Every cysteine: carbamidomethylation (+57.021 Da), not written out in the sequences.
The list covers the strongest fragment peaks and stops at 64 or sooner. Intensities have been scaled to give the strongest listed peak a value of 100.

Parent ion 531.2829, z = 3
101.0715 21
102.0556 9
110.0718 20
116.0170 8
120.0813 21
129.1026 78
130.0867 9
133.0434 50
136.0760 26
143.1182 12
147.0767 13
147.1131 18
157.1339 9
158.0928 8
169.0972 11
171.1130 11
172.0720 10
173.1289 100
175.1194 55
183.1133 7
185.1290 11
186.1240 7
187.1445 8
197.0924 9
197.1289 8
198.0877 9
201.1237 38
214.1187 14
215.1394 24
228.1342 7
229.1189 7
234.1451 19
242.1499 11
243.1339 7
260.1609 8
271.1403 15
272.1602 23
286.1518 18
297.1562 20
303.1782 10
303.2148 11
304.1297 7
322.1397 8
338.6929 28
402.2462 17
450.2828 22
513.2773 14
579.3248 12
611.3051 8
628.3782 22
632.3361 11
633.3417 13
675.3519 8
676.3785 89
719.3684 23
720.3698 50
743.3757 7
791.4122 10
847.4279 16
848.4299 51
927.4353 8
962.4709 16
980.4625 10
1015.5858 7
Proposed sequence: ELKGLASGCPEFKR (0.99)
PTMs: only the fixed ones
Theoretical neutral mass: 1590.8188 Da
Mass error: +5.1 ppm
Explained intensity: 32%
Backbone bonds with an ion: 8 of 13
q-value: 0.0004
Precursor neutral mass: 1590.827 Da
Order not shown by the fragments: E1-L2, G4-A6, S7-C9
Fragment ions: 676.3785 is y5, 175.1194 is y1, 133.0434 is immonium C(cam), 338.6929 is y5^2, 215.1394 is a2, 272.1602 is internal-LAS, 450.2828 is y3, 120.0813 is immonium F, 579.3248 is y4, 303.2148 is y2, 242.1499 is internal-GLA, 980.4625 is y8, 102.0556 is a1, 675.3519 is y12^2, 611.3051 is y11^2, 158.0928 is y1-17, 243.1339 is b2

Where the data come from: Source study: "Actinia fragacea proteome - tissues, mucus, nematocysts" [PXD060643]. The sample was prepared from Actinia fragacea. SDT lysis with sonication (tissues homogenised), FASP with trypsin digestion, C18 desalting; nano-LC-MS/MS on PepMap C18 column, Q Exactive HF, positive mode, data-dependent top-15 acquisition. Experimental condition: extract: SDT buffer protein extract, trypsin digest. Proteolysis was carried out with trypsin. The mass spectrometer used was Q Exactive HF, with HCD as the fragmentation method.